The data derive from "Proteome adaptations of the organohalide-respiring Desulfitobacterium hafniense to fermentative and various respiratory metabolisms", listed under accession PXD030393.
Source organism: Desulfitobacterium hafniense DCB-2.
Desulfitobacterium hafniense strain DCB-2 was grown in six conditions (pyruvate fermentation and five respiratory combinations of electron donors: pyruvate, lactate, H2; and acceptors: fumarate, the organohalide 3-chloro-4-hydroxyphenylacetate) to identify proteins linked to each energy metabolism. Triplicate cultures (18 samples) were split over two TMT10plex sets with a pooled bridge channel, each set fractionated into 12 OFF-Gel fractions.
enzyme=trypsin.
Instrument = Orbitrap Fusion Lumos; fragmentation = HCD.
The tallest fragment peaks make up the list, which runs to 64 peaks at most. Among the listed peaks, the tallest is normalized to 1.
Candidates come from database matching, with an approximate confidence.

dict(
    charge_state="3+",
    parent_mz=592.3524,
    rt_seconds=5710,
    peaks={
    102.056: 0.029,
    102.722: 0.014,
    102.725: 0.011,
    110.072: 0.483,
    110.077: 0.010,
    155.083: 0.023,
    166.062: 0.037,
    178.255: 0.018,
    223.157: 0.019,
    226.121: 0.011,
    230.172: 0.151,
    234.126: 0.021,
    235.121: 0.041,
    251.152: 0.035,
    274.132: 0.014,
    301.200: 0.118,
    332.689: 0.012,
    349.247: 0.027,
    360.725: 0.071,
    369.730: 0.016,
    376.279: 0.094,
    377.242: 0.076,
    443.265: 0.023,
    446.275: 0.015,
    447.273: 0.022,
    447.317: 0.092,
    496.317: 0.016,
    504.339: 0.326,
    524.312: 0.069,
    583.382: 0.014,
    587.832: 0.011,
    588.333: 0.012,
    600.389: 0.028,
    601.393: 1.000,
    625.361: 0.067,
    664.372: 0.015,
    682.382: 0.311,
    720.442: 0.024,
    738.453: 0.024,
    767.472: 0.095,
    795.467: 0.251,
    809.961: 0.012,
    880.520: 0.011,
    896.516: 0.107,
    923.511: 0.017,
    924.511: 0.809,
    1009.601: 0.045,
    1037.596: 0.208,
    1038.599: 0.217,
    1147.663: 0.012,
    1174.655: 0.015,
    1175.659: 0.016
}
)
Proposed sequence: (tmt)-FFTGIEIHPGAK(tmt) (confidence 99%)
Modifications: a TMT 6/10/11-plex tag on the N-terminus and a TMT 6/10/11-plex tag on K12; Formula: C79[13C]8H133N17[15N]2O20; Bond coverage: 11 of 11; Protein match: Serine acetyltransferase (Dhaf_0397, B8G1U1); Order not shown by the fragments: none
Assigned peaks: 102.056 (immonium E), 110.072 (immonium H), 155.083 (int. PG), 223.157 (int. IH-CO), 226.121 (int. PGA), 230.172 (tag ion), 235.121 (int. HP), 251.152 (int. IH), 301.200 (y4^2), 349.247 (a1), 369.730 (y5^2), 376.279 (y1), 377.242 (b1), 447.317 (y2), 496.317 (a2), 504.339 (y3), 524.312 (b2), 583.382 (y4-H2O), 587.832 (b8^2), 588.333 (b8^2+i), 601.393 (y4), 625.361 (b3), 664.372 (b4-H2O), 682.382 (b4), 738.453 (y5), 767.472 (a5), 795.467 (b5), 896.516 (a6), 924.511 (b6), 1009.601 (a7), 1037.596 (b7), 1038.599 (b7+i), 1174.655 (b8), 1175.659 (b8+i)